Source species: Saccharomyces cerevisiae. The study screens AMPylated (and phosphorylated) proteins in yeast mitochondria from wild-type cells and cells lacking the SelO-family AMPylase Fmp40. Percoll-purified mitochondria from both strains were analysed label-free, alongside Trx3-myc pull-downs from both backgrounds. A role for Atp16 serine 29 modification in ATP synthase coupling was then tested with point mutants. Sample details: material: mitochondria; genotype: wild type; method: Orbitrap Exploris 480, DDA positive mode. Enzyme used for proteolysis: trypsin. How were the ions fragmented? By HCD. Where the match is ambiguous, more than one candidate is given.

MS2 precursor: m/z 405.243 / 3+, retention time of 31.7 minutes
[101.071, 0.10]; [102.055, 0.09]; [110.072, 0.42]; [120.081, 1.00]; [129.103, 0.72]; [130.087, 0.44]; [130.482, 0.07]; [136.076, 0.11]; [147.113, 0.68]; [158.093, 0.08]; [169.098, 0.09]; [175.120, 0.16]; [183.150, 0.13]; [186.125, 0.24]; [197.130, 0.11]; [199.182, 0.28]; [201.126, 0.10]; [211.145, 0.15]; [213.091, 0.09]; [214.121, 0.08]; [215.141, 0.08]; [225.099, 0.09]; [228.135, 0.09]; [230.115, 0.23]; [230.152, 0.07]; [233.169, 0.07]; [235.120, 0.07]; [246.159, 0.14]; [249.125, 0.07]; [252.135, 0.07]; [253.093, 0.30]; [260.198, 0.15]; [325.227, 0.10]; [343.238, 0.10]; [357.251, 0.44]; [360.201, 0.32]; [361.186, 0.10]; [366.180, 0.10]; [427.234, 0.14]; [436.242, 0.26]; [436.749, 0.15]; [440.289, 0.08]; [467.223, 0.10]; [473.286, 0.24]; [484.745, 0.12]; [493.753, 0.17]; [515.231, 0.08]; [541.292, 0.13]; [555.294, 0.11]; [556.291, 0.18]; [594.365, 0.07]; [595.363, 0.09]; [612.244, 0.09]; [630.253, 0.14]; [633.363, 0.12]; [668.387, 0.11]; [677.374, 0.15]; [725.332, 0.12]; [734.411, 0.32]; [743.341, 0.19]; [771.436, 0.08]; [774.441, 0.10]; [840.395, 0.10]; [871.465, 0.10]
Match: TKLPPGFINAR - firm
PTMs: none | Monoisotopic mass: 1212.6979 Da | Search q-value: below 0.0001 | Taxon: Saccharomyces cerevisiae | Neutral mass: 1212.707 Da | Order not fixed by the main ion series: T1-K2
Marked peaks:
F immonium	120.08
y1-NH3	158.09
y1	175.12
b2	230.15
y2	246.16
int. PPG	252.14
b3-H2O	325.23
b3	343.24
y3	360.20
y8++	436.24
b4	440.29
y4	473.29
b6	594.37
y6	677.37
y7	774.44